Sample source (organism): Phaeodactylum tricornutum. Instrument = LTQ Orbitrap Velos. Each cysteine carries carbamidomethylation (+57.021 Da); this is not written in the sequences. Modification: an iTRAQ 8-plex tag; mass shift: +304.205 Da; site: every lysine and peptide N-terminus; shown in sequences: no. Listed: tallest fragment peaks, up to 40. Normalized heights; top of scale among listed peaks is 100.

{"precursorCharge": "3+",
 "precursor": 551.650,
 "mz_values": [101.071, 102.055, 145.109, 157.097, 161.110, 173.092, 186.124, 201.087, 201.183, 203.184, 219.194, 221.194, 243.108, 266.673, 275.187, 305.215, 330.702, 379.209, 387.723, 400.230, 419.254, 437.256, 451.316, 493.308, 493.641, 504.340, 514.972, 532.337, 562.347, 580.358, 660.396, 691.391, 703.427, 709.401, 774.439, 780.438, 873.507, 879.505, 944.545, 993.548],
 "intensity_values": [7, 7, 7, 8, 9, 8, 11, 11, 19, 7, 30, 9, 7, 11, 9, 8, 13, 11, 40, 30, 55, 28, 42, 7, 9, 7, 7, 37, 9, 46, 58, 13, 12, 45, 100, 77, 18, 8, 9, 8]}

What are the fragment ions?
| m/z | ion |
|---|---|
| 101.071 | imm. Q |
| 102.055 | imm. E |
| 173.092 | internal-AE-CO |
| 201.087 | internal-AE |
| 243.108 | internal-QN |
| 305.215 | cleaved tag |
| 419.254 | b1 |
| 451.316 | y1 |
| 504.340 | a2 |
| 532.337 | b2 |
| 562.347 | y2-H2O |
| 580.358 | y2 |
| 660.396 | b3 |
| 691.391 | y3-H2O |
| 709.401 | y3 |
| 774.439 | b4 |
| 780.438 | y4 |
| 873.507 | b5 |
| 879.505 | y5 |
| 944.545 | b6 |
| 993.548 | y6 |

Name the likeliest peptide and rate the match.
NLQNVAEEK (99%)

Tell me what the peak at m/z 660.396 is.
The peak at m/z 660.396 is the ion b3, which here means the first 3 residues (NLQ), charge 1+.

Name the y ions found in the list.
y1, y2, y3, y4, y5 and y6.

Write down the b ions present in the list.
b1, b2, b3, b4, b5 and b6.